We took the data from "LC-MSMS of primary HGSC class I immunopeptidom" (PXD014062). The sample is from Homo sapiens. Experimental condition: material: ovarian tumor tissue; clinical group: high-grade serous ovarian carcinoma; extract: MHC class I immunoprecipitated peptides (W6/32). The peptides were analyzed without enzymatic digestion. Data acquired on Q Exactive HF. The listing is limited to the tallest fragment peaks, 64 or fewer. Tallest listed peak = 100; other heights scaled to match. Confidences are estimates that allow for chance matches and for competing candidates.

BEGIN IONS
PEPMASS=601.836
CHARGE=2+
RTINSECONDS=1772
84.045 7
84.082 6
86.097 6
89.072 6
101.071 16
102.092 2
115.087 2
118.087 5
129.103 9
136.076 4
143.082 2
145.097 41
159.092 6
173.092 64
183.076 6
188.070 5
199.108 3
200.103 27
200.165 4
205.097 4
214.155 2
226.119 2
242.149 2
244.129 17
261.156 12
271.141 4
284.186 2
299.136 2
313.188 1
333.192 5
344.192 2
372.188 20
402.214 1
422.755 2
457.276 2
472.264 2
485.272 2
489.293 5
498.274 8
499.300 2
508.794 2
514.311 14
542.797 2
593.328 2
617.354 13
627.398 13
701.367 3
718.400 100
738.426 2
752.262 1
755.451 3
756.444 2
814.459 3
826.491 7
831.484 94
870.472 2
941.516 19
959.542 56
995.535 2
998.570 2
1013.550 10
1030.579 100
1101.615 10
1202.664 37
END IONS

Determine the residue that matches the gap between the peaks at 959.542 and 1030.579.
gap=71.037; residue=alanine (A); residue mass=71.037

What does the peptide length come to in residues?
Length: 10 residues.

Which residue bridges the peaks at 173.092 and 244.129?
Peak-to-peak difference 71.037; matches alanine (A), residue mass 71.037.

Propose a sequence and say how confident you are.
TAAQITQRKW
Probability correct: 99%

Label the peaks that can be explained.
y1 at 205.097, y2 at 333.192, y3 at 489.293, y4 at 617.354, y5 at 718.400, y6 at 831.484, y7 at 959.542, y8 at 1030.579, y9 at 1101.615, b2 at 173.092, b3 at 244.129, b4 at 372.188, b5 at 485.272, b8 at 870.472, b9 at 998.570, y3-NH3 at 472.264, y5-NH3 at 701.367, y6-NH3 at 814.459, y8-NH3 at 1013.550, y9-NH3++ at 542.797, b3-H2O at 226.119, a2 at 145.097, a4 at 344.192, a5 at 457.276, precursor-NH3++ at 593.328, precursor at 1202.664, AA-CO internal at 115.087, AA internal at 143.082, AQ internal at 200.103, QI-CO internal at 214.155, QI internal at 242.149, AAQ internal at 271.141, AQI internal at 313.188, ITQR internal at 499.300, TQRK internal at 514.311, imm Q-NH3 at 84.045, imm K-NH3 at 84.082, imm L/I at 86.097, imm Q at 101.071, imm W at 159.092

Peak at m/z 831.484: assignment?
The ion y6 gives the peak at m/z 831.484; it corresponds to the last 6 residues (ITQRKW), charge 1+.

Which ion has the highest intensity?
The ion y5 gives the peak at m/z 718.400; it corresponds to the last 5 residues (TQRKW), charge 1+.

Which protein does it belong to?
HLA class I histocompatibility antigen, B alpha chain (HLA-B, P01889), residues 162 to 171.